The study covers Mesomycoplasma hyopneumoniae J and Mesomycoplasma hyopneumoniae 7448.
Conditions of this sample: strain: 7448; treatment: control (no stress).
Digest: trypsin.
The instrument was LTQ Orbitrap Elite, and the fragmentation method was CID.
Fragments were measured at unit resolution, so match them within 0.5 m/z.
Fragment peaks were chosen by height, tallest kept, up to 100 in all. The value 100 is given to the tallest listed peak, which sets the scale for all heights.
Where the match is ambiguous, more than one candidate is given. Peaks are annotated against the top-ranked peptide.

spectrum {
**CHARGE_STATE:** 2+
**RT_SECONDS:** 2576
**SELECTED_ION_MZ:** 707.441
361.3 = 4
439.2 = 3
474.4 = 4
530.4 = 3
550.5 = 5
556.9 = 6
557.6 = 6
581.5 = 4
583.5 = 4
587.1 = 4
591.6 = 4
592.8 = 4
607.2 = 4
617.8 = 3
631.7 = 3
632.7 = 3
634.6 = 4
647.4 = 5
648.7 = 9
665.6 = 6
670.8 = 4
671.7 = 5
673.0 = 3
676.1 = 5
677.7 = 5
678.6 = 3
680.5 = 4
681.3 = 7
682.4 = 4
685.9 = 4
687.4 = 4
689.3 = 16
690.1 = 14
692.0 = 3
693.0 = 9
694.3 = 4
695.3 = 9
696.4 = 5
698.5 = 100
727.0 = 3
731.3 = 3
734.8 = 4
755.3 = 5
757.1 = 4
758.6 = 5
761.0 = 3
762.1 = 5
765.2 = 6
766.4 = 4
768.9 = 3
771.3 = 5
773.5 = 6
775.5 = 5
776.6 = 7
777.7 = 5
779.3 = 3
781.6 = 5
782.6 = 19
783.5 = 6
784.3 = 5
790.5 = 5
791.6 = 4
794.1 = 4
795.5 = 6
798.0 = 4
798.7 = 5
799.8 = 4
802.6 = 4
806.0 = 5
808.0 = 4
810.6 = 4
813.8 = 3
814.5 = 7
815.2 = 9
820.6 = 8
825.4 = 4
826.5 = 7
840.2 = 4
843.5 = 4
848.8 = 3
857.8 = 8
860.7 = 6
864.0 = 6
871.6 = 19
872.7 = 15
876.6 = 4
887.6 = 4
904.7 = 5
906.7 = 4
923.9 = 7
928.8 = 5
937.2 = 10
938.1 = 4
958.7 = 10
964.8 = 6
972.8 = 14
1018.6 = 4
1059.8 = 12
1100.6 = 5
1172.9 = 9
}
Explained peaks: 361.3 = y3, 474.4 = y4, 695.3 = b7-H2O, 698.5 = prec-H2O++, 871.6 = y8, 958.7 = y9, 1059.8 = y10, 1172.9 = y11
ID: QIITSGLNILLTK
Estimated confidence: 0.99
Modified residues: none | Theoretical neutral mass: 1412.8603 Da | Explained intensity: 25% | Bond coverage: 6 of 12 | Protein's organism: Mesomycoplasma hyopneumoniae